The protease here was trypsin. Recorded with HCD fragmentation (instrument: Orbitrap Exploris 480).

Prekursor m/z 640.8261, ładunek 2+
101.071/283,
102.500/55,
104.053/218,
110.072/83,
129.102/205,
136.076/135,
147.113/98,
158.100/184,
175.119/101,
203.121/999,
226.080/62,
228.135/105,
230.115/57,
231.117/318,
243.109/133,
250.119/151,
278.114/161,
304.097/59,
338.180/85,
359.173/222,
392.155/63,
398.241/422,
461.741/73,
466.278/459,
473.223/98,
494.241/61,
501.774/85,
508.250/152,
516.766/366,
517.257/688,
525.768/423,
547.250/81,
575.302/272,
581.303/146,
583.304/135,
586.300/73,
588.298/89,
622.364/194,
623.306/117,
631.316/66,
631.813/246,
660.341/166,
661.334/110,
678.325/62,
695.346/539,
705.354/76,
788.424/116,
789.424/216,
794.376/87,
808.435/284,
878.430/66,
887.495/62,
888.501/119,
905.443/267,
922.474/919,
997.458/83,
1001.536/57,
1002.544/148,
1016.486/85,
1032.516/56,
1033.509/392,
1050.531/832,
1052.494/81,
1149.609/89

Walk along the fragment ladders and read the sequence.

The neutral mass calculated from the precursor m/z 640.8261 and charge 2+ is 1279.638 Da.

Reading from the C-terminal end, the y series starts at water plus a proton (19.018):
y1 147.113: +128.095 = K
y3 466.278: +319.165 = maybe R + Y; order not shown
y4 581.303: +115.025 = D
y5 695.346: +114.043 = N
y6 808.435: +113.089 = L/I
y7 922.474: +114.039 = N
y8 1050.531: +128.057 = Q
y9 1149.609: +99.078 = V
Intact peptide (MH+) less the final y ion: 131.04 = M

b ions in order from the N-terminus, measured from a proton (1.007):
b2 231.117: +230.110 = maybe E + T, or M + V; order not shown
b3 359.173: +128.056 = Q
b4 473.223: +114.050 = N
b5 586.300: +113.077 = L/I

Together the steps give MVQNLND[319.165 Da]K, with each open stretch written as its mass. Read L as L or I.

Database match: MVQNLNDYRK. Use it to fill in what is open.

Gap 319.165 -> YR (319.164)
The peptide's calculated mass is 1279.634 Da.

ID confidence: 99%
Annotation: 147.113: y(1)+, 466.278: y(3)+, 581.303: y(4)+, 695.346: y(5)+, 808.435: y(6)+, 922.474: y(7)+, 461.741: y(7)++, 1050.531: y(8)+, 525.768: y(8)++, 1149.609: y(9)+, 575.302: y(9)++, 231.117: b(2)+, 359.173: b(3)+, 473.223: b(4)+, 586.300: b(5)+, 129.102: y(1)-H2O+, 678.325: y(5)-NH3+, 905.443: y(7)-NH3+, 1032.516: y(8)-H2O+, 1033.509: y(8)-NH3+, 516.766: y(8)-H2O++, 517.257: y(8)-NH3++, 203.121: a(2)+, 631.813: p-H2O++, 228.135: int(VQ), 243.109: int(QN), 101.071: immonium Q, 104.053: immonium M, 136.076: immonium Y